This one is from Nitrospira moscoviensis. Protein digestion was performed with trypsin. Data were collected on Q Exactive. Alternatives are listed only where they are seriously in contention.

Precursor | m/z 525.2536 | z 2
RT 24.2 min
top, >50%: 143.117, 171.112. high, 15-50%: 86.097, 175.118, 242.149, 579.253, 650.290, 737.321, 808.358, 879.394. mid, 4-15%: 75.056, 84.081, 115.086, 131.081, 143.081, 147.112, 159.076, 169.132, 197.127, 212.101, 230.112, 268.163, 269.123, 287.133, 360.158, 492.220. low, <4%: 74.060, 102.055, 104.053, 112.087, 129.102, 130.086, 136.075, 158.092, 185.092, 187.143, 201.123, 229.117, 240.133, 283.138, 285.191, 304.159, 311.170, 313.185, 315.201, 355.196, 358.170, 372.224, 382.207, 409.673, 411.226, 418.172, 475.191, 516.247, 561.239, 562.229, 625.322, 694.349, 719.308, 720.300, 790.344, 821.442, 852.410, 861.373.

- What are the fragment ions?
  175.12 (y1 +R), 304.16 (y2 +E), 492.22 (y4 +GM), 579.25 (y5 +S), 650.29 (y6 +A), 737.32 (y7 +S), 808.36 (y8 +A), 879.39 (y9 +A), 171.11 (b2 +GI), 242.15 (b3 +A), 313.19 (b4 +A), 158.09 (y1-NH3), 287.13 (y2-NH3), 418.17 (y3-NH3), 475.19 (y4-NH3), 561.24 (y5-H2O), 562.23 (y5-NH3), 719.31 (y7-H2O), 720.30 (y7-NH3), 360.16 (y7-H2O++), 790.34 (y8-H2O), 382.21 (b5-H2O), 143.12 (a2), 285.19 (a4), 516.25 (p-H2O++), 115.09 (int(AA-CO)), 131.08 (int(AS-CO)), 143.08 (int(AA)), 159.08 (int(AS)), 212.10 (int(AAS-H2O)), 230.11 (int(AAS)), 86.10 (immonium L/I), 102.06 (immonium E), 104.05 (immonium M), 112.09 (immonium R-NH3)

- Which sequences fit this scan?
  GIAASASGMER (0.99)

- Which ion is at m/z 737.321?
  m/z: 737.321 | Ion: y7 | Description: the last 7 residues (SASGMER), charge 1+

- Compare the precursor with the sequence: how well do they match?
  m/z (calc) = 525.2558; error = -4.3 ppm.